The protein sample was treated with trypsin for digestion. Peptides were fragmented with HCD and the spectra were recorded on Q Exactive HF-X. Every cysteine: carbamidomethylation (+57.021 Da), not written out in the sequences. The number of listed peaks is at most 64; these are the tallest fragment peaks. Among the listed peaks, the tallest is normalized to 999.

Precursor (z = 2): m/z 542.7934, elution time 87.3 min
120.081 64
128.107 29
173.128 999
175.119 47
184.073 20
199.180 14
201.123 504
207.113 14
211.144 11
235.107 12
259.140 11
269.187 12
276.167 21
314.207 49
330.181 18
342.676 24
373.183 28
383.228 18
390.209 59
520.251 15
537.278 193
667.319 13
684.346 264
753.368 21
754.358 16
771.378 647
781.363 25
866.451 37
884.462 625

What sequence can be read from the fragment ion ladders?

Precursor neutral mass is 1083.572 Da (m/z 542.7934, charge state 2+).

We read the y series from the C-terminus, starting from water plus a proton (19.018):
y1 175.119: +156.101 = R
y2 276.167: +101.048 = T
y3 390.209: +114.042 = N
y4 537.278: +147.069 = F
y5 684.346: +147.068 = F
y6 771.378: +87.032 = S
y7 884.462: +113.084 = L/I
Gap from the last y ion to MH+: 200.12 = possibly L/I + S, or T + V

Starting from a proton (1.007), the b series reads from the N-terminus:
b2 201.123: +200.116 = possibly L/I + S, or T + V
b3 314.207: +113.084 = L/I

Combined: (200.116 Da)LSFFNTR. These steps give only the mass of each gap. L is written for L/I.

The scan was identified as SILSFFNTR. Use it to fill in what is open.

Gap 200.116 -> SI (200.116)
The peptide's calculated mass is 1083.571 Da.

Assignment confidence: 99%
Fragment ions:
175.119: y1
276.167: y2
390.209: y3
537.278: y4
684.346: y5
342.676: y5^2
771.378: y6
884.462: y7
201.123: b2
314.207: b3
259.140: y2-17
373.183: y3-17
520.251: y4-17
667.319: y5-17
753.368: y6-18
754.358: y6-17
866.451: y7-18
383.228: b4-18
173.128: a2
207.113: int(SF-28)
235.107: int(SF)
120.081: imm(F)